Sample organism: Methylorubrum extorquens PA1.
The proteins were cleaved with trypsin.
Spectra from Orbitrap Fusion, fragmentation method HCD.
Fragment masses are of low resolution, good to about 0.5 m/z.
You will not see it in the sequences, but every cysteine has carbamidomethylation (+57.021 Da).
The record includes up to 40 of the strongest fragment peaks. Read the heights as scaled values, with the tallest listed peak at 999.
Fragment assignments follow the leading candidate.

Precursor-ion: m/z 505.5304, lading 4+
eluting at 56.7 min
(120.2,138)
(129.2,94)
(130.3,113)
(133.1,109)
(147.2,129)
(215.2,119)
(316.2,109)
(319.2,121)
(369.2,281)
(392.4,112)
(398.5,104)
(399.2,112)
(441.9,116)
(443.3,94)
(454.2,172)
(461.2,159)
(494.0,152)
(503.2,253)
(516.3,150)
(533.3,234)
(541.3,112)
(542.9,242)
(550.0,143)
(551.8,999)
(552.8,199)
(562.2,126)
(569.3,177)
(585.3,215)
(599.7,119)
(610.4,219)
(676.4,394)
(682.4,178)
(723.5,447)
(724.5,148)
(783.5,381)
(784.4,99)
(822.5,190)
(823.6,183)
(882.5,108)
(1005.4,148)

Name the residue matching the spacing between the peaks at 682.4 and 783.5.
With a residue mass of 101.0, threonine (T) matches the gap of 101.1.

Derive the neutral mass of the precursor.
Multiplying (m/z − 1.00728) by 4 gives a neutral mass of 2018.092 Da.

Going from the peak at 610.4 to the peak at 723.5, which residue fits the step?
Subtraction gives 113.1, which matches the residue mass of leucine or isoleucine (L/I) (113.1).

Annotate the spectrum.
y4 454.2, y5 +D 569.3, y6 +L 682.4, y7 +T 783.5, y7(2+) 392.4, y8 +V 882.5, y8(2+) 441.9, y10(2+) +DT 550.0, y11(2+) +V 599.7, b6 610.4, b7 +L 723.5, b8 +V 822.5, b9(2+) +V 461.2, b7 13C 724.5, y7 13C 784.4

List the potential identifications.
AAVRPDLVVDTVTLDHAAR
Match confidence: 99%

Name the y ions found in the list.
y4, y5, y6, y7, y8, y10 and y11.

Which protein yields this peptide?
Urease accessory protein UreE (ureE, A0A1S1P7K5), residues 11 to 29.